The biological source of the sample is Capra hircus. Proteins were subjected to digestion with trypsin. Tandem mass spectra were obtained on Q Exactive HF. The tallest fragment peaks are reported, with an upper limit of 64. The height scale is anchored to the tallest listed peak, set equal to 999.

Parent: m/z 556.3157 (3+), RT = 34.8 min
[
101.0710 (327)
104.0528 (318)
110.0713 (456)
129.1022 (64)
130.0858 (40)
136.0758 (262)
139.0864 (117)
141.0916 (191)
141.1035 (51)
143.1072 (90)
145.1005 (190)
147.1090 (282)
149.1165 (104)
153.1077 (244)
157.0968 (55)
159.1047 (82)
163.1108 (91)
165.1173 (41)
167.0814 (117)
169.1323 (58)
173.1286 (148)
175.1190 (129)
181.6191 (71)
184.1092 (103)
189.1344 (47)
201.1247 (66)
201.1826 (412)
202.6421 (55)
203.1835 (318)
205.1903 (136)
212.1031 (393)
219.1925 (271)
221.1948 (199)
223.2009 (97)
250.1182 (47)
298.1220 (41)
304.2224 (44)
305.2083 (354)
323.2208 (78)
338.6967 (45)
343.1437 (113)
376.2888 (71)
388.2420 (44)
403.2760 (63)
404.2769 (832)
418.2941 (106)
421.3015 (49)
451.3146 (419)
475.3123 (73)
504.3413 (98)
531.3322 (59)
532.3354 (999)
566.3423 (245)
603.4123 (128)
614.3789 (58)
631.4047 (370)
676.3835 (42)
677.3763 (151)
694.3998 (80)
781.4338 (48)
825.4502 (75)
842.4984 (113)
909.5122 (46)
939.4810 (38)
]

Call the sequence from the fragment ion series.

The precursor appears at m/z 556.3157 with charge 3+; its neutral mass is 1665.925 Da.

The y-ion series, read from the C-terminus, with a start of 19.018 (water plus a proton):
y1 451.3146: +432.2968 = K(+304.21)
y2 566.3423: +115.0277 = D
y3 694.3998: +128.0575 = Q
y5 939.4810: +245.0812 = maybe M + N; order not shown
End of the y ladder to MH+: 727.45 = a gap that this step does not resolve

Reading the b ions from the N-terminus, with a proton (1.007) as the start:
b1 404.2769: +403.2696 = V with the terminal +304.21
b2 532.3354: +128.0585 = Q
b3 631.4047: +99.0693 = V
b5 842.4984: +211.0937 = maybe N + P; order not shown

Joining the ladders at b 631.4047 and y 939.4810: 97.05 = P
Joining the ladders at b 842.4984 and y 939.4810: 114.04 = N
Joining the ladders at b 842.4984 and y 694.3998: 131.04 = M

Matched peptide: (itraq8)-VQVPNMQDK(itraq8). Calculated mass: 1665.933 Da.

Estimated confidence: very strong, 99%
Assigned peaks:
ion	m/z
immonium Q	101.0710
immonium M	104.0528
tag ion	305.2083
y3-H2O²⁺	338.6967
PNM internal	343.1437
b1	404.2769
y1	451.3146
a2	504.3413
b2	532.3354
y2	566.3423
a3	603.4123
b3-NH3	614.3789
b3	631.4047
y3-H2O	676.3835
y3-NH3	677.3763
y3	694.3998
b5	842.4984
y5	939.4810